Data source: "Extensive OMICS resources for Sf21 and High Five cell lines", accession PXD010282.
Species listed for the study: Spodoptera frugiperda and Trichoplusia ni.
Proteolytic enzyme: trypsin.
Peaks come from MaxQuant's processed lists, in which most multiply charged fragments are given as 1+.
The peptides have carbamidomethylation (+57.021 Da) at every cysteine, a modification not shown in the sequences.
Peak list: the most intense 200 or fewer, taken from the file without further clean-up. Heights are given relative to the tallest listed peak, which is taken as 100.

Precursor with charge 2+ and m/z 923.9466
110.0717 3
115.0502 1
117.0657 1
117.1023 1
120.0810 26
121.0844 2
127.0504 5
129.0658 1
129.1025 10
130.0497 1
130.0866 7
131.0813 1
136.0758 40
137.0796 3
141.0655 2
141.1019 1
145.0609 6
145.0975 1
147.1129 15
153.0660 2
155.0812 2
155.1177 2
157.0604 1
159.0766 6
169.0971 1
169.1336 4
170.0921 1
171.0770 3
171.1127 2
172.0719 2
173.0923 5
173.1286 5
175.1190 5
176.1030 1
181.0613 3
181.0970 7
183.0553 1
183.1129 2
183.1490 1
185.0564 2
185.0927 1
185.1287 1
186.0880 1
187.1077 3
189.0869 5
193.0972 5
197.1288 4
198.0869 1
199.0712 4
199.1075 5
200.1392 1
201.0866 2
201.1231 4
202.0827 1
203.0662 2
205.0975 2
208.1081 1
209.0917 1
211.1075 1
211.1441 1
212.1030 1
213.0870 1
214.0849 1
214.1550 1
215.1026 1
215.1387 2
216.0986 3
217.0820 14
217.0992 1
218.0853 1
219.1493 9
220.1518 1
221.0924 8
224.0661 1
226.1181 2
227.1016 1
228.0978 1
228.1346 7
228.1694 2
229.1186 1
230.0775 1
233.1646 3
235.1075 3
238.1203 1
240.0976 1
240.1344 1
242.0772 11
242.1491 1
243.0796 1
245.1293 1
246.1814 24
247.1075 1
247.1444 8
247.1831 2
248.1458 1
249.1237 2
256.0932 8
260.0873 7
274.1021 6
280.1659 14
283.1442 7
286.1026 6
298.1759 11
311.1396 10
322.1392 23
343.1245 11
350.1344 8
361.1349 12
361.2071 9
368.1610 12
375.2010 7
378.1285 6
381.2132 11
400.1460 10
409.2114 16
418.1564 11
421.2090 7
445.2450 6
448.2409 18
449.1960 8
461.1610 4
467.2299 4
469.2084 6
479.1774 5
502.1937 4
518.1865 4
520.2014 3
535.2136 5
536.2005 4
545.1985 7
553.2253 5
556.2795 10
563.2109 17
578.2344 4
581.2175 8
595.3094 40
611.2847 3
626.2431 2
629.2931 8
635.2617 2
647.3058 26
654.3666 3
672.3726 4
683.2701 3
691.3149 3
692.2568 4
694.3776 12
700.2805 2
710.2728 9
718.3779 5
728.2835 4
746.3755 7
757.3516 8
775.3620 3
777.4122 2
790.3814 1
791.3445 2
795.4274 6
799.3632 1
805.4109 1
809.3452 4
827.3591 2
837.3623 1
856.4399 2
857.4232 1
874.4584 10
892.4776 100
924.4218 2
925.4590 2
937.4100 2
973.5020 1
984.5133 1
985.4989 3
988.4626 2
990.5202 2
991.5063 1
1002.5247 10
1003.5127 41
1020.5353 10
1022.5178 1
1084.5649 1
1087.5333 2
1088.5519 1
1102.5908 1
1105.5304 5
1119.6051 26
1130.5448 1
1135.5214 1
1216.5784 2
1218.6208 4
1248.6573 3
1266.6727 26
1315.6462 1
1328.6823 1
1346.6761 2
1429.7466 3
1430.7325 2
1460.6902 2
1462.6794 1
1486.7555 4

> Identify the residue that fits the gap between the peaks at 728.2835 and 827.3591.
The gap equals 99.0756 and corresponds to valine (V), which has a residue mass of 99.0684.

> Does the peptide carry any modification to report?
No modifications to list.

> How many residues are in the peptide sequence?
A total of 17 residues.

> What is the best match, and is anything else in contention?
- GSDTGYFVQPTVFSDVK: near certain

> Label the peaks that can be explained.
a2 at 117.07 | Imm-F at 120.08 | Imm-F isotope at 121.08 | b2-H2O at 127.05 | y1-H2O at 129.10 | y1-NH3 at 130.09 | internal-TG-CO at 131.08 | Imm-Y at 136.08 | Imm-Y isotope at 137.08 | internal-TG-H2O at 141.07 | b2 at 145.06 | y1 at 147.11 | internal-TG at 159.08 | internal-PT-CO at 171.11 | internal-TV-CO at 173.13 | internal-PT-H2O at 181.10 | internal-TV-H2O at 183.11 | internal-SD-H2O at 185.06 | internal-DV-CO at 187.11 | internal-DT-CO at 189.09 | internal-GY-CO at 193.10 | internal-DT-H2O at 199.07 | internal-PT at 199.11 | internal-VQ-CO at 200.14 | internal-TV at 201.12 | internal-SD at 203.07 | internal-DV at 215.10 | internal-DT at 217.08 | internal-FS-H2O at 217.10 | internal-DT isotope at 218.09 | internal-FV-CO at 219.15 | internal-FV-CO isotope at 220.15 | internal-GY at 221.09 | internal-QP at 226.12 | internal-VQ at 228.13 | y2-H2O at 228.17 | internal-FS at 235.11 | b3-H2O at 242.08 | b3-H2O isotope at 243.08 | y2 at 246.18 | internal-FV at 247.14 | y2 isotope at 247.18 | internal-FV isotope at 248.15 | internal-DTG-H2O at 256.09 | b3 at 260.09 | internal-DTG at 274.10 | internal-PTV-H2O at 280.17 | internal-YF-CO at 283.14 | internal-PTV at 298.18 | internal-YF at 311.14 | internal-TGY at 322.14 | b4-H2O at 343.12 | internal-FSD at 350.13 | b4 at 361.13 | y3 at 361.21 | internal-GYF at 368.16 | internal-FVQ at 375.20 | b5-H2O at 400.15 | b5 at 418.16 | internal-PTVF at 445.25 | y4 at 448.24 | internal-GYFV at 467.23 | internal-TGYF at 469.21 | a6 at 553.23 | b6-H2O at 563.21 | b6 at 581.22 | y5 at 595.31 | internal-PTVFSD at 647.31 | y6 at 694.38 | b7-H2O at 710.27 | b7 at 728.28 | y7-H2O at 777.41 | y7 at 795.43 | a8 at 799.36 | b8-H2O at 809.35 | b8 at 827.36 | y8 at 892.48 | b9-H2O at 937.41 | y9-H2O at 1002.52 | y9-NH3 at 1003.51 | y9 at 1020.54 | y10 at 1119.61 | y11-H2O at 1248.66 | y11 at 1266.67 | y12 at 1429.75 | y13 at 1486.76